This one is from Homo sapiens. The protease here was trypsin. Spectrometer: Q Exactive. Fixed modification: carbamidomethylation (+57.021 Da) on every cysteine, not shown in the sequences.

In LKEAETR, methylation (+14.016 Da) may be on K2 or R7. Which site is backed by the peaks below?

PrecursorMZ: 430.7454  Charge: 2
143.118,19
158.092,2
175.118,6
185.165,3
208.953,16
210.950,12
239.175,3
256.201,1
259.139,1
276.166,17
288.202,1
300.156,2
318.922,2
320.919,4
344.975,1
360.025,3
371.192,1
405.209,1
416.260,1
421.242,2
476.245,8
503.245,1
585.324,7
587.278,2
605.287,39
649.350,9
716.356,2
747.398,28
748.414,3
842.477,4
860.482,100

Evidence: y2 at 276.166, y4 at 476.245 and y5 at 605.287. Fits K2. Does not fit R7. LK[+14.0157]EAETR, with K2 as the site.

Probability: 90%
Matched peaks: y1-NH3 158.092, y1 175.118, b2-NH3 239.175, b2 256.201, y2-NH3 259.139, y2 276.166, y3 405.209, y4 476.245, b5 585.324, y5-H2O 587.278, y5 605.287, y6 747.398, precursor 860.482